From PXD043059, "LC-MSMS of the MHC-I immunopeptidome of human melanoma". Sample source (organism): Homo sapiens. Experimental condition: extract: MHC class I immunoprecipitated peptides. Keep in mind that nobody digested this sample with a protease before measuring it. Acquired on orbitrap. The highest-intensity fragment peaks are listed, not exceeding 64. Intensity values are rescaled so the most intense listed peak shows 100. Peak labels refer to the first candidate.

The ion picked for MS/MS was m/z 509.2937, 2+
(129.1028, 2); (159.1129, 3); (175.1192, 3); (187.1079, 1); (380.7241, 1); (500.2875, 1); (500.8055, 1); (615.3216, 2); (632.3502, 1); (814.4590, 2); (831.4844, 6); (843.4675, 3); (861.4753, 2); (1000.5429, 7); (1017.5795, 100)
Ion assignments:
175.1192  y(1)
632.3502  y(5)
380.7241  y(6)²⁺
831.4844  y(7)
187.1079  b(2)
843.4675  b(8)
615.3216  y(5)-NH3
814.4590  y(7)-NH3
159.1129  a(2)
500.2875  p-H2O²⁺
1017.5795  p
Top hit: SVAKETARR
Confidence in the match: almost certain
Also possible: nothing close
Mods: none
Mass error: +0.2 ppm
Cleavages seen: 4 of 8
Protein: SNARE-associated protein Snapin (SNAPIN, O95295)
Protein positions: 112-120
Taxon: Homo sapiens